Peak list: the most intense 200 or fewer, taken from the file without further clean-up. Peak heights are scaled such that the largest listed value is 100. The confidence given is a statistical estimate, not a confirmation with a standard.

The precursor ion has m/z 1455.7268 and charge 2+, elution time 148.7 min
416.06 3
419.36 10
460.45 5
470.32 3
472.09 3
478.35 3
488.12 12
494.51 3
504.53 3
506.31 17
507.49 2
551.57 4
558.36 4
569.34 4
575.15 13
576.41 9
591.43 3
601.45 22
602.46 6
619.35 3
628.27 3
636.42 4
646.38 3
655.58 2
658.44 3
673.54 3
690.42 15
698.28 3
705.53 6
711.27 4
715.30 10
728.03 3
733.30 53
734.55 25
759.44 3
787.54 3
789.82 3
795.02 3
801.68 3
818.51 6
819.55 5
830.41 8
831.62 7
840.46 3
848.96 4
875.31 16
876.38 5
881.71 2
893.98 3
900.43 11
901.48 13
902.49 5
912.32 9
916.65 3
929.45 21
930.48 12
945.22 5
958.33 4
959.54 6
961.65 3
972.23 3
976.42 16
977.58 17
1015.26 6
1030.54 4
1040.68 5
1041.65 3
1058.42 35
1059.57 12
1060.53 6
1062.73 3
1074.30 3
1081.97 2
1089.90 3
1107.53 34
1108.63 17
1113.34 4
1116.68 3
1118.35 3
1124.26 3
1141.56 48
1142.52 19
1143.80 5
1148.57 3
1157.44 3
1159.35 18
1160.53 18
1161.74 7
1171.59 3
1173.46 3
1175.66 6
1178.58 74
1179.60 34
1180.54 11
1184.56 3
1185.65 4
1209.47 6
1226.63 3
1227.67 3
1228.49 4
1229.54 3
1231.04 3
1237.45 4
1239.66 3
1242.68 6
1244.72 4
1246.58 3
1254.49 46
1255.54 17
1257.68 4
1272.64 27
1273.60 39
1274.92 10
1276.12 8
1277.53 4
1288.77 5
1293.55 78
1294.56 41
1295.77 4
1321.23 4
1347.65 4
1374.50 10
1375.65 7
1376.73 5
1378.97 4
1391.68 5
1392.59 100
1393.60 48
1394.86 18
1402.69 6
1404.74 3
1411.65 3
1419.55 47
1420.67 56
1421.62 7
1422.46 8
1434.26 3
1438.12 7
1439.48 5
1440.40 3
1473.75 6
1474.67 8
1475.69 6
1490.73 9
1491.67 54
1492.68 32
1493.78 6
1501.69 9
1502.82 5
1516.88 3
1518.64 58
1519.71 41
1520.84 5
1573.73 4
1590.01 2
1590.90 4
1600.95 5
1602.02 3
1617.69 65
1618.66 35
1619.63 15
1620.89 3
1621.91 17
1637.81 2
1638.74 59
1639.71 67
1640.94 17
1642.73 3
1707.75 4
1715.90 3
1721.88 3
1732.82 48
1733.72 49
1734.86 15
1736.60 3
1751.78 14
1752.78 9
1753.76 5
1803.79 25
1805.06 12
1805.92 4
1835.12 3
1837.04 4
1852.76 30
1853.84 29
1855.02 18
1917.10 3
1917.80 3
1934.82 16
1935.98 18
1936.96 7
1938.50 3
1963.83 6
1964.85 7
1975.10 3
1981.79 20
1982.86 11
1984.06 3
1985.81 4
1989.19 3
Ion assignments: {"488.12": "b5-H2O", "506.31": "b5", "507.49": "b5 13C", "575.15": "y6", "619.35": "b6", "690.42": "y7", "715.30": "b7-H2O", "733.30": "b7", "830.41": "b8", "875.31": "y9", "901.48": "a9", "912.32": "b9-NH3", "929.45": "b9", "930.48": "b9 13C", "976.42": "y10", "1030.54": "a10", "1058.42": "b10", "1059.57": "b10 13C", "1107.53": "y11", "1108.63": "y11 13C", "1141.56": "b11-H2O", "1178.58": "y12", "1179.60": "y12 13C", "1272.64": "b12", "1293.55": "y13", "1294.56": "y13 13C", "1391.68": "a13", "1392.59": "y14", "1393.60": "y14 13C", "1402.69": "b13-NH3", "1419.55": "b13", "1474.67": "y15-NH3", "1475.69": "y15-NH3 13C", "1490.73": "a14", "1491.67": "y15", "1492.68": "y15 13C", "1501.69": "b14-NH3", "1502.82": "b14-NH3 13C", "1518.64": "b14", "1519.71": "b14 13C", "1617.69": "b15", "1618.66": "b15 13C", "1638.74": "y16", "1639.71": "y16 13C", "1715.90": "b16-NH3", "1732.82": "b16", "1733.72": "b16 13C", "1751.78": "y17", "1752.78": "y17 13C", "1803.79": "b17", "1852.76": "y18", "1853.84": "y18 13C", "1934.82": "b18", "1935.98": "b18 13C", "1981.79": "y19", "1982.86": "y19 13C"}
Leading candidate: (pyro)-QVHASINPVETLFVVDAMTGQDAANTAK
ID confidence: 0.99
Chemical formula: C126H200N34O43S; Calculated monoisotopic mass: 2909.4229 Da; Error: +5.5 ppm; Cleavages seen: 17 of 27; Protein match: Signal recognition particle protein (ffh, P0AGD9); Protein's organism: Escherichia coli; Precursor neutral mass: 2909.439 Da; Residues whose order the peaks leave open: Q1-S5, G20-Q21, A23-K28

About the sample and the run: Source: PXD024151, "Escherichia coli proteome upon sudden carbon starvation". The sample originates from Escherichia coli. Digestion: trypsin. For these measurements the instrument was LTQ Orbitrap Elite and fragmentation was done by CID. Fragments were measured at unit resolution, so match them within 0.5 m/z.